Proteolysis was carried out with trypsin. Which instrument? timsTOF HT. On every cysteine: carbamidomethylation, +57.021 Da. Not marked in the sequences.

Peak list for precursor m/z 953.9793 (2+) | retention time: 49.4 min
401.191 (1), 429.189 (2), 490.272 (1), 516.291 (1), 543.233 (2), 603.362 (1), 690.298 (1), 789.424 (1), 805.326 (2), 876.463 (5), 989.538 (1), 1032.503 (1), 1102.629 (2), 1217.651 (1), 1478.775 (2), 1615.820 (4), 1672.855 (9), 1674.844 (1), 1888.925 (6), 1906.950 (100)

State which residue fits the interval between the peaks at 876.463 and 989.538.
They sit 113.075 apart, and that matches leucine or isoleucine (L/I) (residue mass 113.084).

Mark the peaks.
a4 at 401.191, b4 at 429.189, y4 at 490.272, b5 at 543.233, y5 at 603.362, b6 at 690.298, y7 at 789.424, b7 at 805.326, y8 at 876.463, y9 at 989.538, y10 at 1102.629, y11 at 1217.651, y13 at 1478.775, y14 at 1615.820, y15 at 1672.855, prec at 1906.950

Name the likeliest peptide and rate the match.
AYGHNFN(+0.98)LLSGEIFPAR (0.99)

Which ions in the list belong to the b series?
b4, b5, b6 and b7.